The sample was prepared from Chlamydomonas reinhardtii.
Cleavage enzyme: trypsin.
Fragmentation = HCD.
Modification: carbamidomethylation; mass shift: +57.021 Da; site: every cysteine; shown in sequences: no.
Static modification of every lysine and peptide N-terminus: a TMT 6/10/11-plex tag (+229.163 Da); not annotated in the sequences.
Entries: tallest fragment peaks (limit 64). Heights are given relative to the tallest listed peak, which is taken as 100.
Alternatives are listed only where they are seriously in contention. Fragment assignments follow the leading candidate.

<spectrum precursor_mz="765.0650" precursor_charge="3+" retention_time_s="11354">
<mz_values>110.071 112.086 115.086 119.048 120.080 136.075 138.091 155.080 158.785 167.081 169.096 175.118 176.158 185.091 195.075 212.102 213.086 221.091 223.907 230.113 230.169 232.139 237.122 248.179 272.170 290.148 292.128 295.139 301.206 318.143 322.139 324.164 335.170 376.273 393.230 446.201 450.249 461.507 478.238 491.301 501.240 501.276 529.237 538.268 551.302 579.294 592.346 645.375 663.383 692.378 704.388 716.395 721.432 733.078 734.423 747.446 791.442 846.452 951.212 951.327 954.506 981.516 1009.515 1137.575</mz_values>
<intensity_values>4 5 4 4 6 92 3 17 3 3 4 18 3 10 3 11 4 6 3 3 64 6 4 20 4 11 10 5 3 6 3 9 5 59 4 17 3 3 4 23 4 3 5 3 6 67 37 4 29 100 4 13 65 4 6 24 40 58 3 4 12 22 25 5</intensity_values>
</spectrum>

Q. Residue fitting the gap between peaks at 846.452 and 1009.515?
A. The residue matching the gap of 163.063 is tyrosine (Y), residue mass 163.063.

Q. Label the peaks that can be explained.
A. y1+ (376.27) | y2+ (491.30) | y3+ (592.35) | y4+ (663.38) | y5+ (734.42) | y6+ (791.44) | y7+ (954.51) | b1+ (393.23) | b2+ (450.25) | b3+ (579.29) | b4+ (692.38) | b6+ (846.45) | b7+ (1009.52) | b8+ (1137.58) | y4-H2O+ (645.38) | a3+ (551.30) | a7+ (981.52) | internal PG (155.08) | internal QT-H2O (212.10) | internal GY (221.09) | internal QT (230.11) | internal YQ (292.13) | internal PGY (318.14) | internal TYG (322.14) | internal PGYQ (446.20) | imm(Y) (136.08) | cleaved tag (230.17)

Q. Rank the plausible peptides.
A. YGELPGYQTTYGAATDK
Confidence: high
Alternative assignments: none found

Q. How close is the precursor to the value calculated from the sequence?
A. Computed m/z 765.0633, giving +2.3 ppm error.

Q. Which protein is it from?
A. Flagellar associated protein (CHLRE_03g199500v5, A0A2K3DZI2), residues 217 to 233.

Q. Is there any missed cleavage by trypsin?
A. No site was missed.